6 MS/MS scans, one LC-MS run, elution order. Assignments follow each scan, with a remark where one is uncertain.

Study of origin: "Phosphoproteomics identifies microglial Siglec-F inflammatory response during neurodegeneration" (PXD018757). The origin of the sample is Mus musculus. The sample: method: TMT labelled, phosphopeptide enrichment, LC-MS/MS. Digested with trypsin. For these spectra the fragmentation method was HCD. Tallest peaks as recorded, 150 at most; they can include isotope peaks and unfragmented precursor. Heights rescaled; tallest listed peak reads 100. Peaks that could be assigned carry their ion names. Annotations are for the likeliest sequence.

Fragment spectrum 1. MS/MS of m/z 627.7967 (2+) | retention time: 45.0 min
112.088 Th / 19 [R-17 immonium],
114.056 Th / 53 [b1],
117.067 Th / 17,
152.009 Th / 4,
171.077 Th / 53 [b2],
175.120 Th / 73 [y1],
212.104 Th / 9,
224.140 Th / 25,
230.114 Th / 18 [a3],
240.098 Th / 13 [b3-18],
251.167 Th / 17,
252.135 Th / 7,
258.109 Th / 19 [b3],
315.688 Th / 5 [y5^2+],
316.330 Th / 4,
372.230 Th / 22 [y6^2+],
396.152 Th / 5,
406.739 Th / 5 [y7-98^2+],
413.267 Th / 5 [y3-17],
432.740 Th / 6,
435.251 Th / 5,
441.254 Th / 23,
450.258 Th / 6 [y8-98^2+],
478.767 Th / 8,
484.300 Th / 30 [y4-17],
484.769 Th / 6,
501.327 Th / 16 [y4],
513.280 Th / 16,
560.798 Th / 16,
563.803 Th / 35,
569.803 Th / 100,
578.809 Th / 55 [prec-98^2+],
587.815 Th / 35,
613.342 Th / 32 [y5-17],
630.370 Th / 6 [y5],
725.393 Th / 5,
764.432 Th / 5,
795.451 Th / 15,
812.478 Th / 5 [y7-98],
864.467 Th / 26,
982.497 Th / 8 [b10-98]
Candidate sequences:
1) [+42.0106]-AGSSS[+79.9663]LEAVRR [probable, 95%]
Molecular formula: C47H84N17O21P
Precursor error: +1.8 ppm
From protein: Tropomyosin 1, alpha (Tpm1, E9Q455)
Protein positions: 2-12
Measured neutral mass: 1253.579 Da
Residues whose order the peaks leave open: S4-S5, A8-R10

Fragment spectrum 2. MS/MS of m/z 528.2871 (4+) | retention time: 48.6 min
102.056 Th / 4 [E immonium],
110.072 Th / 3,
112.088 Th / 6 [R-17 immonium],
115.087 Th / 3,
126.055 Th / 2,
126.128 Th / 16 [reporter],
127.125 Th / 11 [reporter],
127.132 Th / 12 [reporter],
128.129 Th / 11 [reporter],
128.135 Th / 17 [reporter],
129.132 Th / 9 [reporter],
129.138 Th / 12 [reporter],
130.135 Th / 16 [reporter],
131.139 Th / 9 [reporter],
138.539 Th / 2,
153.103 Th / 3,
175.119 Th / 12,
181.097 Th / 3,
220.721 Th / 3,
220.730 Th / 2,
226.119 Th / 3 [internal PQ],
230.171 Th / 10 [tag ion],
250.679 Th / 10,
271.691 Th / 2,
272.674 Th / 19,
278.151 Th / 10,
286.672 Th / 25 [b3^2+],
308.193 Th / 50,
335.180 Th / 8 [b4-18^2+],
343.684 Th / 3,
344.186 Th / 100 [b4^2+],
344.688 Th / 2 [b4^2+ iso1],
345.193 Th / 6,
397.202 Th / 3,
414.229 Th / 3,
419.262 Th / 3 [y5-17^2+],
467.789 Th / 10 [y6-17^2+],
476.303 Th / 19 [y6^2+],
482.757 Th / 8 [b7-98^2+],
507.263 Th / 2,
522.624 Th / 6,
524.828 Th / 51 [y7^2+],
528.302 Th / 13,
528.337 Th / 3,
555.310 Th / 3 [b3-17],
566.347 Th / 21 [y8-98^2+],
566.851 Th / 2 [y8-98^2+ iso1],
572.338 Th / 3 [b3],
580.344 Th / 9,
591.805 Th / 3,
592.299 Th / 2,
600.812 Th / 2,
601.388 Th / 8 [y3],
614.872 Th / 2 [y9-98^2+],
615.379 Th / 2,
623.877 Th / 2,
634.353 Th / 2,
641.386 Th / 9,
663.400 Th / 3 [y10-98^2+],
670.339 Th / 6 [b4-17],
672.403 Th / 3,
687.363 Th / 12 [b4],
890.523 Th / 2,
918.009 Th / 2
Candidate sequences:
1) [+229.1629]-RGEDPPT[+79.9663]PPPRPQK[+229.1629] [secure, 99%]
Molecular formula: C84[13C]8H151N24[15N]2O28P
Precursor error: +2.6 ppm
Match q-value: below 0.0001
From protein: RalBP1-associated Eps domain-containing protein 2 (Reps2, Q80XA6)
Protein positions: 460-473
Measured neutral mass: 2109.119 Da
Residues whose order the peaks leave open: R1-E3, P5-T7, P9-R11, P12-K14

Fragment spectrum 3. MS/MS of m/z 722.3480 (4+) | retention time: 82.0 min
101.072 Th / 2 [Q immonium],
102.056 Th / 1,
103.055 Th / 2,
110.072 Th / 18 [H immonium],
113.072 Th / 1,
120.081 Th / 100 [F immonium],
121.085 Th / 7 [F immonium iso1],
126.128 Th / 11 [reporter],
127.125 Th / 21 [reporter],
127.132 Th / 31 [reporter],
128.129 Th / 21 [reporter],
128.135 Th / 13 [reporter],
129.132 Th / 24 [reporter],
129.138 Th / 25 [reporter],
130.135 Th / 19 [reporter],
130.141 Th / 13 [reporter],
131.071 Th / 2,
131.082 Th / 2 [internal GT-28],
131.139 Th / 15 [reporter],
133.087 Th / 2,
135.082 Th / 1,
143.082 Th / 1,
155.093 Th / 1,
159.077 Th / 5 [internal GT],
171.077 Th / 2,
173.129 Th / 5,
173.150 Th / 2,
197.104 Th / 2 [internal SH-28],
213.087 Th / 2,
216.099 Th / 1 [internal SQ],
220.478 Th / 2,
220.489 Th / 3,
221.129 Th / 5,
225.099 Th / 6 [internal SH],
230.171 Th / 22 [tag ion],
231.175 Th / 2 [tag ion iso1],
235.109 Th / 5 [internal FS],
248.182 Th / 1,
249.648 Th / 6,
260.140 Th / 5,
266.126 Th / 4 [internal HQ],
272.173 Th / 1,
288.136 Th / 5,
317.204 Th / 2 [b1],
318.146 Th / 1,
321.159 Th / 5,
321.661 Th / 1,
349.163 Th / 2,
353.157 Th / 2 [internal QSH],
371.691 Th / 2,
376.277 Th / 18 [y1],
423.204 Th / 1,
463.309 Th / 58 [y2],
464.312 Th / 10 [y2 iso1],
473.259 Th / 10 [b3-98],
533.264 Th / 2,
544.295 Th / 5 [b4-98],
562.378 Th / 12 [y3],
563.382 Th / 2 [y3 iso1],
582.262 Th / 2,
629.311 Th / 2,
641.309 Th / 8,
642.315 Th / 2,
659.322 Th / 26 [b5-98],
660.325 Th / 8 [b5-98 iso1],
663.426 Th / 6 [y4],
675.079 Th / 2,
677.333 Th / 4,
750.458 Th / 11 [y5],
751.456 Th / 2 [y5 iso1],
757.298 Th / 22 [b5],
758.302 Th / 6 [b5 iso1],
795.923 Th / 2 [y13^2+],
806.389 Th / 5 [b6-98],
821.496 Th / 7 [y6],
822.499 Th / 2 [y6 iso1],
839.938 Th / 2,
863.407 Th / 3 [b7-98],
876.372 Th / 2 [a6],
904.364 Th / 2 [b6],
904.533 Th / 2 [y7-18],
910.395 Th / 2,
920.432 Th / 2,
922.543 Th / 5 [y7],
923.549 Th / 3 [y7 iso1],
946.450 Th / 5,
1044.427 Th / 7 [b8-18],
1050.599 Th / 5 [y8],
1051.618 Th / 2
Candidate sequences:
1) [+229.1629]-SSS[+79.9663]ADFGTFSTSQSHQTASTVSK[+229.1629] [uncertain, 50%]
2) [+229.1629]-SS[+79.9663]SADFGTFSTSQSHQTASTVSK[+229.1629] [uncertain, 50%]
The peaks do not settle the modification site.
From protein: Arf-GAP domain and FG repeat-containing protein 1 (Agfg1, Q8K2K6)
Protein positions: 291-313
Measured neutral mass: 2885.363 Da

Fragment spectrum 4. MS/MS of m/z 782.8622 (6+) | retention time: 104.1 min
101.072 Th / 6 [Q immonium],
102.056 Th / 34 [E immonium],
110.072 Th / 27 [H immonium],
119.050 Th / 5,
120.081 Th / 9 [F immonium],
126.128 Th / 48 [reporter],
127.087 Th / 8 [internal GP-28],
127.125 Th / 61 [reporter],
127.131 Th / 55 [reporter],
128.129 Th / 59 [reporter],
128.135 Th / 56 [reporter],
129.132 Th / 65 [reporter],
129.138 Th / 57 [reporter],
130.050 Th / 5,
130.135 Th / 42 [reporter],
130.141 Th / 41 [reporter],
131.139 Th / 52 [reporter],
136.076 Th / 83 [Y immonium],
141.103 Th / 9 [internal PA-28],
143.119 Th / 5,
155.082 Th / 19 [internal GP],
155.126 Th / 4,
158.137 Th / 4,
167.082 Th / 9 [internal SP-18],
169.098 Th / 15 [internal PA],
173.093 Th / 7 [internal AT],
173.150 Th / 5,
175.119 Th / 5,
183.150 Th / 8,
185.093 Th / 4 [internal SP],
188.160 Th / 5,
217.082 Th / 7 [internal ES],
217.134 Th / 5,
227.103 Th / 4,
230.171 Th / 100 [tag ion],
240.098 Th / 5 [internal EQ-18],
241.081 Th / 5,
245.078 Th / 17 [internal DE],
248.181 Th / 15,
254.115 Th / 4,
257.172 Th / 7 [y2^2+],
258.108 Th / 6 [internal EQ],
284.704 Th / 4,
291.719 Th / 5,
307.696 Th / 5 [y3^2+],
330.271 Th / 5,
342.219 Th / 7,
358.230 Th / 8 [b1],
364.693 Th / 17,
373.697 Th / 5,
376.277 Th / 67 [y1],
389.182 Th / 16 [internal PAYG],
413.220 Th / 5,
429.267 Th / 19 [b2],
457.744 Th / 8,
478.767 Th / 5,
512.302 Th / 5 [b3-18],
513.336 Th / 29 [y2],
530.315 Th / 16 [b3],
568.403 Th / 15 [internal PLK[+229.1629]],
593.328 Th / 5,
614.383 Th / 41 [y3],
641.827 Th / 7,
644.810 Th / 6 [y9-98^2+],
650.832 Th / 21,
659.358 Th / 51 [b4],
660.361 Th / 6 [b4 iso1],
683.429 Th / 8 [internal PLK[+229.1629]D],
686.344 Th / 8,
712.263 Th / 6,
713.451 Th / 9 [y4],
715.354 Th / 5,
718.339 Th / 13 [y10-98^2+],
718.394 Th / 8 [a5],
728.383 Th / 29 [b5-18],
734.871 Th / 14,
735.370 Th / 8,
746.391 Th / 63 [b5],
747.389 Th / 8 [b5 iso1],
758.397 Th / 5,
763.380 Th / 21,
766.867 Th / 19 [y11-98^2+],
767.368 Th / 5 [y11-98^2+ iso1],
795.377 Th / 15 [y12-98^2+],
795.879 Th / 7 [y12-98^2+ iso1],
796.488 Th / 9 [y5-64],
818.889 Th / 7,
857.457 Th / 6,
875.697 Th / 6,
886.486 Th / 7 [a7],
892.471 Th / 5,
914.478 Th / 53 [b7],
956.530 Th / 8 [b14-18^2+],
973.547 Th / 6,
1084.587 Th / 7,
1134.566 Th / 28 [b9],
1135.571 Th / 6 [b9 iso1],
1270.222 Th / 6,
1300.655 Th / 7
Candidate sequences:
1) [+229.1629]-QATESPAYGIPLK[+229.1629]DGSEQTDEEAEGPFS[+79.9663]DDEM[+15.9949]VTHK[+229.1629] [probable, 90%]
Molecular formula: C189[13C]12H311N45[15N]3O76PS
Precursor error: -9.0 ppm
From protein: Receptor expression-enhancing protein 3 (Reep3, Q99KK1)
Protein positions: 182-217
Measured neutral mass: 4691.130 Da
Residues whose order the peaks leave open: P6-A7, Y8-G9, I10-M32

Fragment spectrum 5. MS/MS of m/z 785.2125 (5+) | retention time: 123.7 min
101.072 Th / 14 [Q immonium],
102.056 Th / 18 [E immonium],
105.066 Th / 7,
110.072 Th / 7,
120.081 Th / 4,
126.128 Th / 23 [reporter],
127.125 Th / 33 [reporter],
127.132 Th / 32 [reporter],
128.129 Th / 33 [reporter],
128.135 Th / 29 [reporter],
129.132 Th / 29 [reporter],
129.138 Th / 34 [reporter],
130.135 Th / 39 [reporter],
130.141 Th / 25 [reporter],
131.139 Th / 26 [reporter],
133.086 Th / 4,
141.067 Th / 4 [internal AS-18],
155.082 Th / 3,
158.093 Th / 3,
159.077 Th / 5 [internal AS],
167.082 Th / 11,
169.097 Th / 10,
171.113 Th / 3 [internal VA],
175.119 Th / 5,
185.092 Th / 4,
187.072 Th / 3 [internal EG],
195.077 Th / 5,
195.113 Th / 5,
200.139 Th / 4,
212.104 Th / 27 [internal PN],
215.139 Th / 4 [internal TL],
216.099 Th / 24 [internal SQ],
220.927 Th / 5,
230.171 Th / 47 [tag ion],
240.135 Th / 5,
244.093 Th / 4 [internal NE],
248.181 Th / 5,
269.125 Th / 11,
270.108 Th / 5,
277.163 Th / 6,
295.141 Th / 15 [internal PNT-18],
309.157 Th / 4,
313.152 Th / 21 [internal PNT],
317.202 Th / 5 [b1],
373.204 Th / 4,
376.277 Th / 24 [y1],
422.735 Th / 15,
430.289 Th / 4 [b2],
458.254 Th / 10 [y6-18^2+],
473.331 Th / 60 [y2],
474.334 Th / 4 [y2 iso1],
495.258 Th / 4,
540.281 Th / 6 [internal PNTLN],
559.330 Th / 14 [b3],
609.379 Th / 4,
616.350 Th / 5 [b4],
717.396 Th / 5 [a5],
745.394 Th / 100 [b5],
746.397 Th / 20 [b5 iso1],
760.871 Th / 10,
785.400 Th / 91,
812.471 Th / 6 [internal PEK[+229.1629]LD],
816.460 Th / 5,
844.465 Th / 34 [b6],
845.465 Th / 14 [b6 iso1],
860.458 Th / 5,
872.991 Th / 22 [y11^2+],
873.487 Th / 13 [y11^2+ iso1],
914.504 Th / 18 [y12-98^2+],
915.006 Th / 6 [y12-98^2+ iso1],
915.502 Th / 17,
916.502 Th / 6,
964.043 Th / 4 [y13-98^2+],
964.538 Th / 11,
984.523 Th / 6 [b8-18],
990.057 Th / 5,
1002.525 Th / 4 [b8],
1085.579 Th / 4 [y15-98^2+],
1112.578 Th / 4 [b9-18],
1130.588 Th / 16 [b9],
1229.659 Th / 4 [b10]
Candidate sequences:
1) [+229.1629]-SLEGEVASQVPNTLNEVT[+79.9663]PEK[+229.1629]LDMTNNPK[+229.1629] [probable, 95%]
Molecular formula: C157[13C]12H281N39[15N]3O59PS
Precursor error: +5.4 ppm
From protein: Reticulon-3 (Rtn3, Q9ES97)
Protein positions: 529-557
Measured neutral mass: 3921.026 Da
Residues whose order the peaks leave open: A7-S8, P11-T18, P19-N27

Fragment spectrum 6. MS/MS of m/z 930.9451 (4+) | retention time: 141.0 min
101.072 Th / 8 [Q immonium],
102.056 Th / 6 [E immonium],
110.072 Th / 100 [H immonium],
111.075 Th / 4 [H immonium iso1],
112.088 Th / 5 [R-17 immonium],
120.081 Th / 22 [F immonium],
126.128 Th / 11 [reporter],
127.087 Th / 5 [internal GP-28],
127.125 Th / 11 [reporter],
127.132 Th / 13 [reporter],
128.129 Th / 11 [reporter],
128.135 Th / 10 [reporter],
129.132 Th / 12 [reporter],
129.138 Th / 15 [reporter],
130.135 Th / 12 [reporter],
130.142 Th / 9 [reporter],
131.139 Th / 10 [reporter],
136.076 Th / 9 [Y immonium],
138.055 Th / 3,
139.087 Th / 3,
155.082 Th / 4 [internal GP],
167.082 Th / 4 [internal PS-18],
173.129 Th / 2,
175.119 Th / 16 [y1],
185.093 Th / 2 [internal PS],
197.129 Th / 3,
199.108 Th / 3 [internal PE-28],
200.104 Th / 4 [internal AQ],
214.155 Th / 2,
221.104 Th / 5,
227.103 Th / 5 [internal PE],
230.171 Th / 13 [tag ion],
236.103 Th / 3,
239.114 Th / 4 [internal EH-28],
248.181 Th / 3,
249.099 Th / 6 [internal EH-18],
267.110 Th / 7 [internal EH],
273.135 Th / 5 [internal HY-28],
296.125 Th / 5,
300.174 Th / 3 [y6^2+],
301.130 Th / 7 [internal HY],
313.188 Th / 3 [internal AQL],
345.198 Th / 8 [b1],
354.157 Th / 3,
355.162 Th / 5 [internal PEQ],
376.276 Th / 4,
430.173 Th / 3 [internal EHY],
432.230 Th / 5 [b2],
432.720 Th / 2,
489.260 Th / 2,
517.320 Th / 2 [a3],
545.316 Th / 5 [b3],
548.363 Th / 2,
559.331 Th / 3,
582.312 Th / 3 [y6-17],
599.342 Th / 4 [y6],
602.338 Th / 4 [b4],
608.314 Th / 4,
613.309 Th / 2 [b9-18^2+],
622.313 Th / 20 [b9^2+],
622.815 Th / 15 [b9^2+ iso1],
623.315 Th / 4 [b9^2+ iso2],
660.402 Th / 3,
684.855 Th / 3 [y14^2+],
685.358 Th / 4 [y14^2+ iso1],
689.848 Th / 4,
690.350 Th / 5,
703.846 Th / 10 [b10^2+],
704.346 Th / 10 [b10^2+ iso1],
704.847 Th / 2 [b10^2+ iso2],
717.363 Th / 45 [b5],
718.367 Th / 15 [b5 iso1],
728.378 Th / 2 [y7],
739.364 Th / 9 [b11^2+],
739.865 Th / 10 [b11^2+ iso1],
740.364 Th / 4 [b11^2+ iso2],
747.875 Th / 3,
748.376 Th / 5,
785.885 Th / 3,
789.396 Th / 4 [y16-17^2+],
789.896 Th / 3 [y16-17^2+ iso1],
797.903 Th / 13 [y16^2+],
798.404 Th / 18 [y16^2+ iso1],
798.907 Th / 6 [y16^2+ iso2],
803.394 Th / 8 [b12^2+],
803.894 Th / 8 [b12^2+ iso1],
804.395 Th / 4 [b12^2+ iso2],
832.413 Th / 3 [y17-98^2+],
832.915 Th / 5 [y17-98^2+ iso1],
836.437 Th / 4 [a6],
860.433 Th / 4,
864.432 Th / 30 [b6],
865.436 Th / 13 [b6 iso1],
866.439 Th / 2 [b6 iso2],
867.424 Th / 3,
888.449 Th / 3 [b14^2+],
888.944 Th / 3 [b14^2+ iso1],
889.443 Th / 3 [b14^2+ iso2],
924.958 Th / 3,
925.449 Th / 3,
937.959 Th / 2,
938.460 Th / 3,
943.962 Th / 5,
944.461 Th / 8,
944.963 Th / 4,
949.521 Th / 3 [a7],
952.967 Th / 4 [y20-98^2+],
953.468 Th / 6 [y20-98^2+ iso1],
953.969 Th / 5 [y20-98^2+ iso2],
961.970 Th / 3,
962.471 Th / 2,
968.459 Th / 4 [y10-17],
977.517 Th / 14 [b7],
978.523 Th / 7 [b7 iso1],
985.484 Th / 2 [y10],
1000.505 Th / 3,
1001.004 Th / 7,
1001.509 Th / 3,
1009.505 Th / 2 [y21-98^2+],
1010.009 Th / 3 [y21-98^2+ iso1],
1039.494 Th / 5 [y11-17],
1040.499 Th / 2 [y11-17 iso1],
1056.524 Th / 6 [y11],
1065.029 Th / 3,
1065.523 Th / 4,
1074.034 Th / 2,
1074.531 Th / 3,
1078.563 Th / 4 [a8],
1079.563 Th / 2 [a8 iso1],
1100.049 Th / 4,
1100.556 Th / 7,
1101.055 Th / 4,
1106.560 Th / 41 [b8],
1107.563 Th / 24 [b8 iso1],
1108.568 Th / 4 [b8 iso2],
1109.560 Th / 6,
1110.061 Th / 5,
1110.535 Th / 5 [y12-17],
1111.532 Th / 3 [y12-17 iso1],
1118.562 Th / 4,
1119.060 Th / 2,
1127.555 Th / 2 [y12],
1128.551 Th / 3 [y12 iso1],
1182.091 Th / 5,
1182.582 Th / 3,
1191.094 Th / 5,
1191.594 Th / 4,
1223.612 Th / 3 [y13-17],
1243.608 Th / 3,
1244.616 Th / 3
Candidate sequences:
1) [+229.1629]-DSLGDFIEHYAQLGPSS[+79.9663]PEQLAAGAEEGGGPRR [probable, 95%]
Molecular formula: C154[13C]4H244N44[15N]O57P
Precursor error: +2.5 ppm
From protein: Transcriptional regulator protein Pur-beta (Purb, O35295)
Protein positions: 97-129
Measured neutral mass: 3719.751 Da
Residues whose order the peaks leave open: L13-G14, P15-S17, P18-E19, Q20-L21, G24-E26, G28-R32